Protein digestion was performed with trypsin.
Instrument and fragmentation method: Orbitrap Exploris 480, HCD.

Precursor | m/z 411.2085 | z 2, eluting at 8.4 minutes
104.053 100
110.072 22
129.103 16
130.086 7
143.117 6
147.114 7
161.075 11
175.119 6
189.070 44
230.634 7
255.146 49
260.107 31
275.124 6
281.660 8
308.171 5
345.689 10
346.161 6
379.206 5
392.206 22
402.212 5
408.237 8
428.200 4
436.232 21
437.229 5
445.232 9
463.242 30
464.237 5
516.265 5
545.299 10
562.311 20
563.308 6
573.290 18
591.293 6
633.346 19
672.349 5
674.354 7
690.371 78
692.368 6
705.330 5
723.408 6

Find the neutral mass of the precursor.
In daltons, 820.402, from (m/z − 1.00728) × 2.

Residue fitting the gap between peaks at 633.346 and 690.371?
The gap amounts to 57.025; the matching residue is glycine (G) at residue mass 57.021.

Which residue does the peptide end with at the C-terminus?
Valine (V).

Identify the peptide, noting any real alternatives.
MGAVAHHV
Match confidence: 0.99

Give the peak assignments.
imm(M) 104.053; imm(H) 110.072; a2 161.075; b2 189.070; y2 255.146; b3 260.107; int(HH) 275.124; y5++ 281.660; int(VAH) 308.171; y7++ 345.689; int(AHH) 346.161; y3 392.206; y4-H2O 445.232; y4 463.242; y5 562.311; y6 633.346; y7 690.371

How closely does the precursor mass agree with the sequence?
From the calculated m/z, 411.2080, an error of +1.3 ppm follows.

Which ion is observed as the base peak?
It is imm(M) at m/z 104.053: the immonium ion of methionine.

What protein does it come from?
Putative heme d1 biosynthesis radical SAM protein NirJ2 (SAMN02745219_03071, A0A1M6L7A9, Desulfofundulus thermosubterraneus), residues 165 to 172.

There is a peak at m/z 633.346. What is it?
Peak at m/z 633.346, assigned y6: the last 6 residues (AVAHHV), charge 1+.